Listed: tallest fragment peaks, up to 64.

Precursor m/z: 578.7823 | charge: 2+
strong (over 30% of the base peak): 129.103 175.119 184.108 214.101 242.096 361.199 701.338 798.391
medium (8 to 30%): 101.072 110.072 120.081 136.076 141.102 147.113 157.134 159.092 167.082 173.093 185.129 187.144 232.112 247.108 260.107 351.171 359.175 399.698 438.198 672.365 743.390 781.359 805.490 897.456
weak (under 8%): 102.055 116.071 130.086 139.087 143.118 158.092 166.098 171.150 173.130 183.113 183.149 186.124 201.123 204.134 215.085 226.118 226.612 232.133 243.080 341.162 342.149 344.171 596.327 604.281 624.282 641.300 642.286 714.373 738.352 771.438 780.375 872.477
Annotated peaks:
y(1): 175.119
y(2): 361.199
y(4): 604.281
y(5): 701.338
y(5)++: 351.171
y(6): 798.391
y(6)++: 399.698
y(7): 897.456
b(2): 260.107
b(3): 359.175
y(1)-NH3: 158.092
y(2)-NH3: 344.171
y(6)-H2O: 780.375
y(6)-NH3: 781.359
b(2)-H2O: 242.096
b(2)-NH3: 243.080
b(3)-H2O: 341.162
b(3)-NH3: 342.149
a(1): 101.072
a(2): 232.112
internal PQ: 226.118
internal PPQD: 438.198
internal PPQDW: 624.282
W immonium: 159.092
Candidate: QMVPPQDWR (99%)
Modifications: none
Molecular formula: C51H77N15O14S
Theoretical neutral mass: 1155.5495 Da
Share of listed intensity explained: 58%
Backbone bonds with an ion: 6 of 8
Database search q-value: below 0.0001
Organism: Neurospora crassa

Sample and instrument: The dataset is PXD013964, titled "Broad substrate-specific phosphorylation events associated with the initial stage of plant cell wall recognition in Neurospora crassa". This one is from Neurospora crassa. Sample details: strain: FGSC 2489; genotype: wild type; medium: Vogel's salts, pre-grown on 2% sucrose; treatment: D-galacturonic acid + L-rhamnose; dose: 1 mM each; time: 2 minute. The protein sample was treated with trypsin for digestion. MS/MS acquired on Q Exactive.